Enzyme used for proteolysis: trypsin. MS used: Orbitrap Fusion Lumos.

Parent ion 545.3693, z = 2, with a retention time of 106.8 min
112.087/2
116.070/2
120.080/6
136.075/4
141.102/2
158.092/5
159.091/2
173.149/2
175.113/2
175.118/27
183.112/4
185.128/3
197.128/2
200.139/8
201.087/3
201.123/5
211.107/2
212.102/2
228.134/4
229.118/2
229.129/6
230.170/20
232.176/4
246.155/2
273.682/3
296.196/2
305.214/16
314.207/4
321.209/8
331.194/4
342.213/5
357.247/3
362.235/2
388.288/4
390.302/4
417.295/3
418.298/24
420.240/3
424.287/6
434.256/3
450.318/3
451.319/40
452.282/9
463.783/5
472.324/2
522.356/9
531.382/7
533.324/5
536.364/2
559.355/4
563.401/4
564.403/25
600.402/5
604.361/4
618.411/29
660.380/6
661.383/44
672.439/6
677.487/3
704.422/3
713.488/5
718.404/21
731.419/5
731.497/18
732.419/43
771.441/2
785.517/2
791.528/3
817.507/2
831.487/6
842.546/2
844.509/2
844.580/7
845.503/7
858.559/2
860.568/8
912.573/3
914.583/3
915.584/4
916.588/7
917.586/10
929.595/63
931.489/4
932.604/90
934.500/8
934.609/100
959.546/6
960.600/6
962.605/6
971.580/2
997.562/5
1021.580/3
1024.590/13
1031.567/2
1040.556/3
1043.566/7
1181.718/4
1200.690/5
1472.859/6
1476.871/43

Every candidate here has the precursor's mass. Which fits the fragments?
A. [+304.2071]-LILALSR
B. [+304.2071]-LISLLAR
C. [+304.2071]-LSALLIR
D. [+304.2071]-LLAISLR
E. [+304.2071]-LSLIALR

Candidate B: [+304.2071]-LISLLAR. Matches among the b and y ions: 5 for A, 10 for B, 3 for C, 5 for D and 6 for E.

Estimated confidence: firm
Annotation:
* 112.087 = Imm-R-NH3
* 158.092 = y1-NH3
* 175.118 = y1
* 229.129 = y2-NH3
* 246.155 = y2
* 305.214 = cleaved tag
* 342.213 = y3-NH3
* 390.302 = a1
* 418.298 = b1
* 472.324 = y4
* 531.382 = b2
* 536.364 = precursor-H2O 2+
* 559.355 = y5
* 600.402 = b3-H2O
* 618.411 = b3
* 672.439 = y6
* 713.488 = b4-H2O
* 731.497 = b4
* 844.580 = b5